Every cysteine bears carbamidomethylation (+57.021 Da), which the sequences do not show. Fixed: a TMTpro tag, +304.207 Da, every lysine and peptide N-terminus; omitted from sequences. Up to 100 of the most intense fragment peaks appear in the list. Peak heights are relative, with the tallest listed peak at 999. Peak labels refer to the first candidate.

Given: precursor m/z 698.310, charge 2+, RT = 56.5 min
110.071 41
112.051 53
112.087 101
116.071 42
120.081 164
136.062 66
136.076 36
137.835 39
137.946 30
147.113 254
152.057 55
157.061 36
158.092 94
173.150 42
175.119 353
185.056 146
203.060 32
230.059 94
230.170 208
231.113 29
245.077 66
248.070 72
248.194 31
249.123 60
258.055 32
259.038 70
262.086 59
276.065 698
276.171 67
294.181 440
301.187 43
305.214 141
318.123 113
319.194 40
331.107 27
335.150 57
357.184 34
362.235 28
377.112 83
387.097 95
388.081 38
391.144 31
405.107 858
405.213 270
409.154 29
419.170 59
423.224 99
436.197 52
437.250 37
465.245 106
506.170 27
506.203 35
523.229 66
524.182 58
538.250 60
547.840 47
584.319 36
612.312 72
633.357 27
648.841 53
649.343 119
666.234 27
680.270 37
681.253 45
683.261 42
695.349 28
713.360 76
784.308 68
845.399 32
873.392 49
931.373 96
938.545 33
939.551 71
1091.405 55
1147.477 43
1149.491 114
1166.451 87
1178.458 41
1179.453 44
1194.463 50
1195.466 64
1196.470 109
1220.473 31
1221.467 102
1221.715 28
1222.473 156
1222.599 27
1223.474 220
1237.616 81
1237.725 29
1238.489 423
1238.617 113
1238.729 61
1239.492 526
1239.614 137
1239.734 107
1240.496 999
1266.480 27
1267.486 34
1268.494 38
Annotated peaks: {"imm R-NH3": 112.09, "imm F": 120.08, "y1-NH3": 158.09, "y1": 175.12, "whole tag": 305.21, "y2-NH3": 318.12, "y2": 335.15, "y3-NH3": 419.17, "y3": 436.20, "a1": 437.25, "b1": 465.25, "y4-NH3": 506.20, "y4": 523.23, "a2": 584.32, "b2": 612.31, "y5-NH3": 666.23, "y5": 683.26, "b3-H2O": 695.35, "b3": 713.36, "y6": 784.31, "a4": 845.40, "b4": 873.39, "y7": 931.37}
Candidates:
1. CFTCSTCR (99%)
PTMs: only the fixed ones | Molecular formula: C49[13C]7H91N15[15N]2O18S3 | Calculated monoisotopic mass: 1394.6066 Da | Bonds covered: 7 of 7 | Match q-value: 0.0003 | Protein match: LIM domain transcription factor LMO4 (LMO4, P61968) | Species: Homo sapiens | Neutral mass: 1394.605 Da | Residues the ladder does not order: none

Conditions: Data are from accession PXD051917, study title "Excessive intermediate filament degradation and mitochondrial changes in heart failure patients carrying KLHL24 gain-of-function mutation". Sample organism: Homo sapiens. The digesting enzyme was trypsin. Instrument: Orbitrap Exploris 480; fragmentation: HCD.